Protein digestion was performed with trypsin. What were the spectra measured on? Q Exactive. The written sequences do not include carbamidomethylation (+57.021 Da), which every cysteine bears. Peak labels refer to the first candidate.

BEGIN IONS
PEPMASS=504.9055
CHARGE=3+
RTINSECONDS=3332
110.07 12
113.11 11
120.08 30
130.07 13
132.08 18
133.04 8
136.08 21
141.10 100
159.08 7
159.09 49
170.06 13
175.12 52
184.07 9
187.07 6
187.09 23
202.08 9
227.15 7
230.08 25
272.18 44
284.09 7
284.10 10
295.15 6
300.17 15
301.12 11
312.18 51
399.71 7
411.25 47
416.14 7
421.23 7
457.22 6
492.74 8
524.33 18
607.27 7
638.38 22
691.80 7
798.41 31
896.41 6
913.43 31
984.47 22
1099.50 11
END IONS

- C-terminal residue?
  That is arginine (R).

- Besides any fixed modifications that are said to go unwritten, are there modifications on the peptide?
  Nope.

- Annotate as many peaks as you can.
    175.12 y1+
  312.18 y2+
  159.09 imm(W)
  411.25 y3+
  272.18 a2+
  798.41 y6+
  913.43 y7+
  230.08 int. ND
  984.47 y8+
  638.38 y5+
  524.33 y4+
  300.17 b2+
  110.07 imm(H)
  1099.50 y9+
  301.12 int. NDA
  202.08 int. ND-CO
  492.74 y8++
  133.04 imm(C(cam))
  691.80 y11-NH3++
  607.27 y10++
  159.08 int. DA-CO
  399.71 y6++
  416.14 int. NDAD
  187.07 int. DA
  457.22 y7++
  295.15 y2-NH3+
  896.41 y7-NH3+

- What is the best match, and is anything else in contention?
  LWNDADCNLVHR
Confidence: near certain